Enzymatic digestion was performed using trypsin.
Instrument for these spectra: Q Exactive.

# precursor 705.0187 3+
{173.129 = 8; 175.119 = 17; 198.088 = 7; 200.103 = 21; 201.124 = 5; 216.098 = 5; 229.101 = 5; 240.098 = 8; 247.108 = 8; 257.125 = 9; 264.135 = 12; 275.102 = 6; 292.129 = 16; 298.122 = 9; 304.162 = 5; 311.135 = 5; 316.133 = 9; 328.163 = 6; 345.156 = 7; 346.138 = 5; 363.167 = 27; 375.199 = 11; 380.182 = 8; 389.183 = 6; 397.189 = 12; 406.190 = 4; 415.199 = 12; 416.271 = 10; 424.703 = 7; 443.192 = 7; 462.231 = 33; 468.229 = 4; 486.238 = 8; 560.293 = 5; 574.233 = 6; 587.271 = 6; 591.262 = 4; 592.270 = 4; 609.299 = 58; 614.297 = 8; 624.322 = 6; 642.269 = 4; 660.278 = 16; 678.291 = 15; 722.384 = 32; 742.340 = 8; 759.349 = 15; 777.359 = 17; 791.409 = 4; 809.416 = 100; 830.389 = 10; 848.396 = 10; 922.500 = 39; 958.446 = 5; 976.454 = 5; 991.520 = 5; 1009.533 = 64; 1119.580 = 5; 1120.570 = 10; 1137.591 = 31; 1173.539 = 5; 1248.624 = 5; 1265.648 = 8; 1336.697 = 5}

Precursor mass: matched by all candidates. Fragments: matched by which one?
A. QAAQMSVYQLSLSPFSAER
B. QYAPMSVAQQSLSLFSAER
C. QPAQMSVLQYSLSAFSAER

B, sequence QYAPMSVAQQSLSLFSAER.

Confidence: very high, 99%
Interpreted peaks:
175.119,y_1
304.162,y_2
375.199,y_3
462.231,y_4
609.299,y_5
722.384,y_6
809.416,y_7
922.500,y_8
1009.533,y_9
1137.591,y_10
1265.648,y_11
1336.697,y_12
292.129,b_2
363.167,b_3
591.262,b_5
678.291,b_6
777.359,b_7
848.396,b_8
976.454,b_9
592.270,y_5-NH3
791.409,y_7-H2O
991.520,y_9-H2O
1119.580,y_10-H2O
1120.570,y_10-NH3
560.293,y_10-H2O 2+
1248.624,y_11-NH3
624.322,y_11-H2O 2+
275.102,b_2-NH3
345.156,b_3-H2O
346.138,b_3-NH3
443.192,b_4-NH3
574.233,b_5-NH3
660.278,b_6-H2O
759.349,b_7-H2O
830.389,b_8-H2O
958.446,b_9-H2O
1173.539,b_11-H2O
264.135,a_2
173.129,int. SL-CO
198.088,int. QS-H2O
200.103,int. AQ
201.124,int. SL
216.098,int. QS
229.101,int. PM
257.125,int. QQ
298.122,int. PMS-H2O
316.133,int. PMS
328.163,int. AQQ
389.183,int. MSVA
415.199,int. PMSV
486.238,int. PMSVA
614.297,int. PMSVAQ